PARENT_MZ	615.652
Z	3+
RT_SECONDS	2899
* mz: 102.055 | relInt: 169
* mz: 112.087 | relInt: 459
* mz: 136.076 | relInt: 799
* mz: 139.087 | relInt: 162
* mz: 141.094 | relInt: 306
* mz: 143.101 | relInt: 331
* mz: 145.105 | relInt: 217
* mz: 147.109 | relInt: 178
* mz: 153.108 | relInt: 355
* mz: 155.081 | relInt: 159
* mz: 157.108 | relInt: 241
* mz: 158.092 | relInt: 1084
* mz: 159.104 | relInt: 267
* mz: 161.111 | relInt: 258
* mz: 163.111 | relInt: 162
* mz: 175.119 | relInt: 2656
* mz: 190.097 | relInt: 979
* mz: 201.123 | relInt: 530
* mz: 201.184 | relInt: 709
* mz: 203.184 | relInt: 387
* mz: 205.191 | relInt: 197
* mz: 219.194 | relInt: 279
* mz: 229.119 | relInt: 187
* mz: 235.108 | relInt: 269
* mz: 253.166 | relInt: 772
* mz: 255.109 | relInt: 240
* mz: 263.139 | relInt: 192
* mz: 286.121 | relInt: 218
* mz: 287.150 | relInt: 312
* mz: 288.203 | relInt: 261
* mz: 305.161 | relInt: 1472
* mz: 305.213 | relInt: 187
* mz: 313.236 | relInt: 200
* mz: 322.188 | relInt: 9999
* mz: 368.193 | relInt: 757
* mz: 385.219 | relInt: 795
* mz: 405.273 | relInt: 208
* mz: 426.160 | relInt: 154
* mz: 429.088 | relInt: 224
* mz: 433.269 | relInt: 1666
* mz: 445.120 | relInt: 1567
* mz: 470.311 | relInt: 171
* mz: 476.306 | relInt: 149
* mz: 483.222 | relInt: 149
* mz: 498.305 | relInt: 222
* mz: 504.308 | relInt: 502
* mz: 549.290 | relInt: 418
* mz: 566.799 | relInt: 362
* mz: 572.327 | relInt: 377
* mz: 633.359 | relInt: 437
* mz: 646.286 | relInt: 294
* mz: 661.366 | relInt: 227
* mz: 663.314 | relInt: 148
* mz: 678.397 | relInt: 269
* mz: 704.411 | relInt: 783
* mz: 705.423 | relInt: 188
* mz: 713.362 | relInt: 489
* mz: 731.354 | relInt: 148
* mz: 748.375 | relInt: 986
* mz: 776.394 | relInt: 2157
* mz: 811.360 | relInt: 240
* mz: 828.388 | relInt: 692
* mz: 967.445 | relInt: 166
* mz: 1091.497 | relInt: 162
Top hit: (+304.21)-QAEDIRDIYDFR - near certain
PTMs: an iTRAQ 8-plex tag on the N-terminus | Elemental formula: C74[13C]7H125N22[15N]O26 | Calculated monoisotopic mass: 1843.9371 Da | Matched intensity: 61% | Bond coverage: 7 of 11 | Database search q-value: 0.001 | Protein match: Calcium/calmodulin-dependent protein kinase type 1 (Camk1, Q63450) | Observed mass: 1843.934 Da | Order not fixed by the main ion series: E3-D4, I5-R6, I8-D10
Peak annotations: [(102.055, "imm(E)"), (112.087, "imm(R-NH3)"), (136.076, "imm(Y)"), (157.108, "y1-H2O"), (158.092, "y1-NH3"), (175.119, "y1"), (201.123, "DI-CO internal"), (229.119, "DI internal"), (305.161, "y2-NH3"), (305.213, "whole tag"), (322.188, "y2"), (385.219, "DIR internal"), (405.273, "a1"), (426.160, "YDF internal"), (433.269, "b1"), (498.305, "IRDI internal"), (504.308, "b2"), (549.290, "y8++"), (566.799, "b7++"), (713.362, "y5"), (731.354, "b4-NH3"), (748.375, "b4"), (811.360, "y6-NH3"), (828.388, "y6")]

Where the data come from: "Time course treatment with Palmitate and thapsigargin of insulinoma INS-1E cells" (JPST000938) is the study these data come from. Taxonomy: Rattus rattus. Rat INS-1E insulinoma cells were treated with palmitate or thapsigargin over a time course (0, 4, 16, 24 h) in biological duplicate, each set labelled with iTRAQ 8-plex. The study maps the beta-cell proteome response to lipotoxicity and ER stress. Enzymatic digestion was performed using trypsin. Acquisition: HCD on LTQ Orbitrap Velos.